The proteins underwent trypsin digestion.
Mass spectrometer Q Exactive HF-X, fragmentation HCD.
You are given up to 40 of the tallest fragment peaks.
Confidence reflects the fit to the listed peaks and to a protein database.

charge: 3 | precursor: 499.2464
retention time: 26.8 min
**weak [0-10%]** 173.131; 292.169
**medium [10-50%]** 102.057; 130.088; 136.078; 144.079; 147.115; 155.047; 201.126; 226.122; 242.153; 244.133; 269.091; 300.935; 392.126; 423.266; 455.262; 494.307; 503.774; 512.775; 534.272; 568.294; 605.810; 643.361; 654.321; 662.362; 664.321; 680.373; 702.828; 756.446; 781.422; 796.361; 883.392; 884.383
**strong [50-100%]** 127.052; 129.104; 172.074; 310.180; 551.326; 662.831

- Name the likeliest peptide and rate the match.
  GNNGEDKTEGAIYK
Est. probability: 0.99

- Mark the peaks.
  147.115 = y1; 310.180 = y2; 423.266 = y3; 494.307 = y4; 551.326 = y5; 680.373 = y6; 781.422 = y7; 455.262 = y8 2+; 512.775 = y9 2+; 605.810 = y11 2+; 662.831 = y12 2+; 172.074 = b2; 129.104 = y1-H2O; 130.088 = y1-NH3; 292.169 = y2-H2O; 662.362 = y6-H2O; 503.774 = y9-H2O 2+; 568.294 = y10-H2O 2+; 654.321 = y12-NH3 2+; 155.047 = b2-NH3; 269.091 = b3-NH3; 144.079 = a2; 242.153 = GAI internal; 244.133 = DK internal; 102.057 = E immonium; 136.078 = Y immonium